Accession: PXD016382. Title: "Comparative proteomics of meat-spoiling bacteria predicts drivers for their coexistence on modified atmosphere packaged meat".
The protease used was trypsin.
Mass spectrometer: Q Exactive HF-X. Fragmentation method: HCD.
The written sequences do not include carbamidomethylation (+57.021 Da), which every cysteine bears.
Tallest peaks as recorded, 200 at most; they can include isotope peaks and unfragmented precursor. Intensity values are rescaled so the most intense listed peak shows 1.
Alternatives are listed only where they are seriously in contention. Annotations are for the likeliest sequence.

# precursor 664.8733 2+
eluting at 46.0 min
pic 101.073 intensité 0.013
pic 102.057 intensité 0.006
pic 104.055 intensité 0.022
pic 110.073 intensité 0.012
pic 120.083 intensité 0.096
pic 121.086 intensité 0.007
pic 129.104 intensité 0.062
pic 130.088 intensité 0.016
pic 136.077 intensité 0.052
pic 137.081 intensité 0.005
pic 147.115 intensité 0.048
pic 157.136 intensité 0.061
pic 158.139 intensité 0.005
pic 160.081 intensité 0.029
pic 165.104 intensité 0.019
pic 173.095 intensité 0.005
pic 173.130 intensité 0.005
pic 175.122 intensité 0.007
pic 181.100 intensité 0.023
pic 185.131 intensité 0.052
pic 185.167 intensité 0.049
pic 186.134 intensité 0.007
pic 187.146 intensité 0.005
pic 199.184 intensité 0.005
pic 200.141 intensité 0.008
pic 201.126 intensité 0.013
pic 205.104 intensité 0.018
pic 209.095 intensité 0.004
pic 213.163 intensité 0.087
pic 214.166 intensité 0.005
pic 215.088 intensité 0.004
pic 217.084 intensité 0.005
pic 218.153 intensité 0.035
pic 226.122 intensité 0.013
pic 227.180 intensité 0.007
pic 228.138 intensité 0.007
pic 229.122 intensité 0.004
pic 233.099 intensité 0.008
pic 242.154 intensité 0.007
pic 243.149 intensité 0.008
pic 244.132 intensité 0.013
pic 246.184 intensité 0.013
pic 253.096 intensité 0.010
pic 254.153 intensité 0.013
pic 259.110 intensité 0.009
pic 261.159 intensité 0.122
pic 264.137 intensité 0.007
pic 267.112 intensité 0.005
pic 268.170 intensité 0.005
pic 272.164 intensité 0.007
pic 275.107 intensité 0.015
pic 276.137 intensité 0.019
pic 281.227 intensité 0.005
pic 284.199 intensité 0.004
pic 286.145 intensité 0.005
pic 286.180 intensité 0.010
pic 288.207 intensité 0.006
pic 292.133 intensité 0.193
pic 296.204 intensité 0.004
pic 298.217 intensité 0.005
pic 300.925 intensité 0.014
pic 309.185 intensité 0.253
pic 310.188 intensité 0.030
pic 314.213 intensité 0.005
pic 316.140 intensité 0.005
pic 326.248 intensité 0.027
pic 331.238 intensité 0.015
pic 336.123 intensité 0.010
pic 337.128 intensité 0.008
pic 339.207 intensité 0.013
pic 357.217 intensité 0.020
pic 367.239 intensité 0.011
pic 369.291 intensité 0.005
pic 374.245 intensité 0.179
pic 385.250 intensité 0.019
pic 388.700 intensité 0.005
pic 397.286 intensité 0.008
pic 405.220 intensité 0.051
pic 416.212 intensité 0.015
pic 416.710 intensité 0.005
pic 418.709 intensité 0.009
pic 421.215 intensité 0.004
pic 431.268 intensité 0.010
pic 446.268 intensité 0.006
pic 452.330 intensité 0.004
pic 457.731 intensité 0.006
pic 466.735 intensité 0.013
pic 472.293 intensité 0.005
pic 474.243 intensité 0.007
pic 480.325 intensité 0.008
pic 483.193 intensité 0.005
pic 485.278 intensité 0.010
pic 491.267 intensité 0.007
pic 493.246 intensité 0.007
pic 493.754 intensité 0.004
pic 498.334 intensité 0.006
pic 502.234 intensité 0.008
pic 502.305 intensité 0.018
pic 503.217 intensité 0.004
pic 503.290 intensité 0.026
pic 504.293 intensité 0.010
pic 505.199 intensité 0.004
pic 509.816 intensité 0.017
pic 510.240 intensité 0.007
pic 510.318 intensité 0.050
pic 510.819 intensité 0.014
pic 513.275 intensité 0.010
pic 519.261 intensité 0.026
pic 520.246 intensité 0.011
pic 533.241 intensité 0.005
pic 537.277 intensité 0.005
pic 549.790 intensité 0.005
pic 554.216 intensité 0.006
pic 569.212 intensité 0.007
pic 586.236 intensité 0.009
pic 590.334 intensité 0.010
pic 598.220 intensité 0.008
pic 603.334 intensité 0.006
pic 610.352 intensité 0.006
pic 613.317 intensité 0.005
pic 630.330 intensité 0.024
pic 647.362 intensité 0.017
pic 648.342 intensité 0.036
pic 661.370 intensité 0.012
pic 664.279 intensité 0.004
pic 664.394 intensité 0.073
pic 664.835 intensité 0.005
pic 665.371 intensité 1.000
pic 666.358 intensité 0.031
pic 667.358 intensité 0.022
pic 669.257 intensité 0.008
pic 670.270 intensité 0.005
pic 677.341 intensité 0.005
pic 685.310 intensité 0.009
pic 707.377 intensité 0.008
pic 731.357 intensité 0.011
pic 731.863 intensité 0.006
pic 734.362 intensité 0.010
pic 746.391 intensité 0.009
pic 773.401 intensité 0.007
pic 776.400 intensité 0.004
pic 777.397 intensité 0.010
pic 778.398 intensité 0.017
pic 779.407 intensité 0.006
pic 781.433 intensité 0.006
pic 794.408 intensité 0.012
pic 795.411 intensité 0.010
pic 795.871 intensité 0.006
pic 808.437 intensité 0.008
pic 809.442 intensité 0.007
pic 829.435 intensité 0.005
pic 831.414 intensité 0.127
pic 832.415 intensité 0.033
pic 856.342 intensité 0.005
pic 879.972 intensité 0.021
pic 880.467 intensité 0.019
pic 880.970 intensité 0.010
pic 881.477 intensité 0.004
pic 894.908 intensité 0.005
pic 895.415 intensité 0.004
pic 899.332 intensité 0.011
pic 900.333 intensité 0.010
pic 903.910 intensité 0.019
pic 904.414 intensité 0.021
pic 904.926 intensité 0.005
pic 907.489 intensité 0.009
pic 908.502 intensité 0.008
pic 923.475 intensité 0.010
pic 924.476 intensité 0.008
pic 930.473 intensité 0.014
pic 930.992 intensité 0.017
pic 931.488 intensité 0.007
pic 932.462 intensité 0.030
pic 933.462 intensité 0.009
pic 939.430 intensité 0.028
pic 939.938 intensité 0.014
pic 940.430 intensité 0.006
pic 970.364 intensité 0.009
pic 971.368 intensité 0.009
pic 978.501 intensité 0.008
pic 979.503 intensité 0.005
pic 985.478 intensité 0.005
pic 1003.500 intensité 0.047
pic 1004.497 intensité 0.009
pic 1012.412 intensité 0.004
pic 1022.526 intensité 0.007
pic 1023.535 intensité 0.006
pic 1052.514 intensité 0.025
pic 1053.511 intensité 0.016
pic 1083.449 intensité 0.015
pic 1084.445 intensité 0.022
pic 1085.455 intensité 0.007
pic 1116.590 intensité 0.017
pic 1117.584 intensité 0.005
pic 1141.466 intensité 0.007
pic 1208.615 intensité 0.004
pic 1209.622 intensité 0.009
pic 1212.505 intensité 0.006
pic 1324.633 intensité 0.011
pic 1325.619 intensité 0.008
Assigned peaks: {"147.115": "y(1) +K", "246.184": "y(2) +V", "677.341": "y(6)", "734.362": "y(7) +G", "831.414": "y(8) +P", "416.212": "y(8)++", "932.462": "y(9) +T", "466.735": "y(9)++", "1003.500": "y(10) +A", "1116.590": "y(11) +I", "213.163": "b(2) +VL", "326.248": "b(3) +I", "397.286": "b(4) +A", "498.334": "b(5) +T", "129.104": "y(1)-H2O", "130.088": "y(1)-NH3", "357.217": "y(3)-H2O", "457.731": "y(9)-H2O++", "493.246": "y(10)-H2O++", "549.790": "y(11)-H2O++", "480.325": "b(5)-H2O", "185.167": "a(2)", "369.291": "a(4)", "268.170": "int(IAT-H2O)", "286.180": "int(IAT)", "298.217": "int(LIA)", "586.236": "int(PGGNME)", "102.057": "Imm-E", "104.055": "Imm-M", "214.166": "b(2) iso1", "416.710": "y(8)++ iso1", "832.415": "y(8) iso1", "933.462": "y(9) iso1", "1004.497": "y(10) iso1", "1117.584": "y(11) iso1"}
Candidates:
  VLIATPGGNMEVK	firm, 99%
PTMs: none
Chemical formula: C58H101N15O18S
Theoretical neutral mass: 1327.7170 Da
From protein: Transcription elongation factor GreA (greA, A0AAW9KAW1)
Precursor neutral mass: 1327.732 Da
Likely also present: IASEEHDWDLQYGDIAK (3+), giving b(2) 185.131, y(2) 218.153, b(3) 272.164, y(3) 331.238, y(4) 446.268, y(5) 503.290, y(6) 666.358, y(9) 1022.526, b(9) 1083.449, y(10) 1208.615